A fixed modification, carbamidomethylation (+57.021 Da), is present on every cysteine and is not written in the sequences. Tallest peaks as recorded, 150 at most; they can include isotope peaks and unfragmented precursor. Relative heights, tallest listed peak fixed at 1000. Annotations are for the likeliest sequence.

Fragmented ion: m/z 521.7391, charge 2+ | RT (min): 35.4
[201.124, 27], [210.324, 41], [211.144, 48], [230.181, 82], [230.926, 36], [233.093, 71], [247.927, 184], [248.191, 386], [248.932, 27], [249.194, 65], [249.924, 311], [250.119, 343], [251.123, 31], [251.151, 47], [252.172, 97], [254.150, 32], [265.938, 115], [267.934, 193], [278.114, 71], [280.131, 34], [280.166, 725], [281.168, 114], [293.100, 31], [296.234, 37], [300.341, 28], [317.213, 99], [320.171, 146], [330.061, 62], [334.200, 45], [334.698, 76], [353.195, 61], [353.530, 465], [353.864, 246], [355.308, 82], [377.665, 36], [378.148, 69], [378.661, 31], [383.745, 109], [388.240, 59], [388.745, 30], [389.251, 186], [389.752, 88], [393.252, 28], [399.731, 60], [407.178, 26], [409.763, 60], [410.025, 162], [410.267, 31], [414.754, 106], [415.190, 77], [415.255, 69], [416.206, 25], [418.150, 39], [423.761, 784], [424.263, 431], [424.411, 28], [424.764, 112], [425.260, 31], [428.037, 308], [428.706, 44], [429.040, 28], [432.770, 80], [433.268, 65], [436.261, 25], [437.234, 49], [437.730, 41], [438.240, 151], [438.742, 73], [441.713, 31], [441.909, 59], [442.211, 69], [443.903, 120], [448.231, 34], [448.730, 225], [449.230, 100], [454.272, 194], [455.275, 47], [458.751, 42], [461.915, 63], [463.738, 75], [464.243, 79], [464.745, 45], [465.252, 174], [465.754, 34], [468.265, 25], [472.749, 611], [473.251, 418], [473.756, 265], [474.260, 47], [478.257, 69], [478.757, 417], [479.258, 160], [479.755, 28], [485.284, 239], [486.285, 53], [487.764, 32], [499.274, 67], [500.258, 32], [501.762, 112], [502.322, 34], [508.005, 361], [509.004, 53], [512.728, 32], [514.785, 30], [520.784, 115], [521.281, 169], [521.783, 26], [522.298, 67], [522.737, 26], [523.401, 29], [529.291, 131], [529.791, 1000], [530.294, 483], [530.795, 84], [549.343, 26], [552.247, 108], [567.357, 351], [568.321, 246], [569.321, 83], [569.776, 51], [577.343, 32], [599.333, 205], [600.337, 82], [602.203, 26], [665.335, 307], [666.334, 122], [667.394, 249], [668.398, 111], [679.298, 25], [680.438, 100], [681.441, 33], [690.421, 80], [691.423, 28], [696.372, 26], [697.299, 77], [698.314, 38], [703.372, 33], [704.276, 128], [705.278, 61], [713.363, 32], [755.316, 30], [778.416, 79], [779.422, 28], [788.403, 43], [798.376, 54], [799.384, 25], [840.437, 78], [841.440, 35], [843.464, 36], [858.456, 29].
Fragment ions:
248.191	y2 +PK(+4.03)
415.190	y3 +S(+79.97)
552.247	y4 +H
665.335	y5 +I
778.416	y6 +I
438.240	y7^2 +P
230.181	y2-H2O
317.213	y3-H3PO4
454.272	y4-H3PO4
567.357	y5-H3PO4
680.438	y6-H3PO4
389.251	y7-H3PO4^2
280.166	b3-H3PO4
393.252	b4-H3PO4
472.749	precursor-H3PO4^2
512.728	precursor-H2O^2
418.150	int IHS(+79.97)
249.194	y2 isotope
281.168	b3-H3PO4 isotope
389.752	y7-H3PO4^2 isotope
438.742	y7^2 isotope
455.275	y4-H3PO4 isotope
473.251	precursor-H3PO4^2 isotope
473.756	precursor-H3PO4^2 2nd isotope
474.260	precursor-H3PO4^2 3rd isotope
666.334	y5 isotope
681.441	y6-H3PO4 isotope
779.422	y6 isotope
Proposed peptides:
  S(+79.97)PIIHS(+79.97)PK(+4.03) (prob. 0.99)
Modifications: phosphorylation on S1, phosphorylation on S6 and a SILAC label on K8
Molecular formula: C40H65[2H]4N11O17P2
Precursor mass error: +3.6 ppm
Explained intensity: 27%
From protein: Pre-mRNA cleavage complex 2 protein Pcf11 (PCF11, O94913)
Residues: 489-496
Organism: Homo sapiens
Observed mass: 1041.464 Da

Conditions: Sample from Homo sapiens. Conditions of this sample: strain: Jurkat (CD22BBz CAR clone) co-incubated with NALM6; material: cells; time: 15 min co-incubation; extract: phosphopeptides (TiO2 and Fe-NTA enrichment); fraction: high pH fraction 11. Digestion enzyme: trypsin. Setup: Q Exactive HF-X, HCD.